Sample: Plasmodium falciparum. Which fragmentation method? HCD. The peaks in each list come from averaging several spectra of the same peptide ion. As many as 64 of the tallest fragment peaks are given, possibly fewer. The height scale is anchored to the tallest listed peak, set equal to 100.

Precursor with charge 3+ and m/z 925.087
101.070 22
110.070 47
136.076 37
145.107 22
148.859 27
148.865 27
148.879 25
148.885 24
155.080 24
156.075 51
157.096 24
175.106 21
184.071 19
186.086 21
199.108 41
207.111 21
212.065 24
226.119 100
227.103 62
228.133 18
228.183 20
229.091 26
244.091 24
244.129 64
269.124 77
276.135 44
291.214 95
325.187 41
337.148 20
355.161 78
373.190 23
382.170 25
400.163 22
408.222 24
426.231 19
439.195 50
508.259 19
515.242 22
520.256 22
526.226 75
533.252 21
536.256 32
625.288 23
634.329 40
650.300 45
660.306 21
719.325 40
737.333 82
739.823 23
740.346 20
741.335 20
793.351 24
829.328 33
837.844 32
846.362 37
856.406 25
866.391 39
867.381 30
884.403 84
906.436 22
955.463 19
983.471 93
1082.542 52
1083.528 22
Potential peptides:
- [+144.1021]-NNYNSFVVPGNMNSNNNDNNDK[+144.1021] (fairly confident)
Modified residues: an iTRAQ 4-plex tag on the N-terminus and an iTRAQ 4-plex tag on K22
Formula: C108[13C]6H173N35[15N]2O42S
Calculated monoisotopic mass: 2772.2402 Da
Explained intensity: 42%
Bonds covered: 9 of 21
Order not fixed by the main ion series: N1-N2, P9-D18, N19-D21
Interpreted peaks:
136.08  imm(Y)
145.11  tag ion
269.12  internal-PGN
291.21  y1
373.19  b2
400.16  internal-PGNM
508.26  a3
536.26  b3
634.33  y4
650.30  b4
719.33  b5-H2O
737.33  b5
837.84  y14-NH3^2+
846.36  y14^2+
856.41  a6
866.39  b6-H2O
867.38  b6-NH3
884.40  b6
955.46  a7
983.47  b7
1082.54  b8
1083.53  b8 isotope